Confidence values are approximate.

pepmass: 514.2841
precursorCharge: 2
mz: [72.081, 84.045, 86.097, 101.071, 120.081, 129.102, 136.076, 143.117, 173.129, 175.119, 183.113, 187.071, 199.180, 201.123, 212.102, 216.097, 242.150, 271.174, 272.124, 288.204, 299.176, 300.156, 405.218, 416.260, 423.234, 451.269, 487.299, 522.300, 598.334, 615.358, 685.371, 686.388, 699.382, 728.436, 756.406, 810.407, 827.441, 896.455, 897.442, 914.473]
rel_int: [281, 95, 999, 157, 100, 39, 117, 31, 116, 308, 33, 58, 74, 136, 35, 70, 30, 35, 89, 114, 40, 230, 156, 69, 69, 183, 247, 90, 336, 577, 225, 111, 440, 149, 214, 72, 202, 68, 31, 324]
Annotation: {"y1": 175.119, "y2": 288.204, "y3": 451.269, "y4": 598.334, "y5": 699.382, "y6": 827.441, "y7": 914.473, "b2": 201.123, "y2-NH3": 271.174, "y6-NH3": 810.407, "y6-H2O^2": 405.218, "y7-H2O": 896.455, "y7-NH3": 897.442, "b2-H2O": 183.113, "a2": 173.129, "internal-SQ": 216.097, "immonium Q-NH3": 84.045, "immonium L/I": 86.097, "immonium Q": 101.071, "immonium F": 120.081, "immonium Y": 136.076}
Likeliest peptide: LSQTFYLR
P(correct): 99%
Theoretical neutral mass: 1026.5498 Da
Explained intensity: 61%
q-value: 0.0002
Organism: Sordaria macrospora
Measured neutral mass: 1026.554 Da
Order taken from the database: none

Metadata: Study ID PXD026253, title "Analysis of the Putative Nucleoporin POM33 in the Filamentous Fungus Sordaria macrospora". The sample was prepared from Sordaria macrospora. Conditions of this sample: material: mycelium; medium: biomalt maize medium (BMM), liquid; time: 3 days growth; extract: anti-TagRFP-T pulldown, in-gel tryptic digest. Digested with trypsin. The measurements were made on Q Exactive HF. Fragments with a clear isotope pattern were recalculated as singly charged ions.